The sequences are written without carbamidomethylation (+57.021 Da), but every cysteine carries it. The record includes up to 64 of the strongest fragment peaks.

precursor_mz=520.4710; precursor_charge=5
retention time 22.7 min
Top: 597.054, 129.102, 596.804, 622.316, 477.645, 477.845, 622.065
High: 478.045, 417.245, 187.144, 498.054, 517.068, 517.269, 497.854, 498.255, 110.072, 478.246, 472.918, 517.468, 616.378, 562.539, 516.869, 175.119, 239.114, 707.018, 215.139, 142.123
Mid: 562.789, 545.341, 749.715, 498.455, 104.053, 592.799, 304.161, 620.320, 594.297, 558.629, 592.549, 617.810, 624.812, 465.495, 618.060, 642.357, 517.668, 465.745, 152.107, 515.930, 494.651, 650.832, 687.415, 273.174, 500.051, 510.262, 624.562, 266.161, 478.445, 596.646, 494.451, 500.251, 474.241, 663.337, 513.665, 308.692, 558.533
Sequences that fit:
#1 LTHKMEANKENREAQMAAKLER: 99%
Modified residues: none | Elemental formula: C107H184N36O35S2 | Theoretical neutral mass: 2597.3166 Da | Explained intensity: 54% | Source protein: Stathmin (STMN1, P16949) | Protein positions: 101-122
Interpreted peaks: 175.12 y1 +R, 304.16 y2 +E, 417.25 y3 +L, 545.34 y4 +K, 273.17 y4++, 616.38 y5 +A, 308.69 y5++, 687.42 y6 +A, 472.92 y12+++, 515.93 y13+++ +E, 558.63 y14+++ +K, 596.65 y15+++ +N, 620.32 y16+++ +A, 663.34 y17+++ +E, 707.02 y18+++ +M, 749.72 y19+++ +K, 477.65 y20^5 +H, 497.85 y21^5 +T, 215.14 b2 +LT, 594.30 b15+++, 187.14 a2, 516.87 prec-H2O^5, 517.07 prec-NH3^5, 104.05 Imm-M, 110.07 Imm-H, 477.85 y20^5 iso1, 478.05 y20^5 iso2, 478.25 y20^5 iso3, 498.05 y21^5 iso1, 498.26 y21^5 iso2, 498.46 y21^5 iso3, 517.27 prec-NH3^5 iso1, 517.47 prec-NH3^5 iso2, 517.67 prec-NH3^5 iso3

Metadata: The sample was taken from Homo sapiens. Experimental condition: strain: K562; material: cytoplasmic fraction; extract: total protein; method: nanoLC-MS/MS Q Exactive Plus, data-dependent; fraction: unfractionated. Digested with trypsin. These are HCD spectra.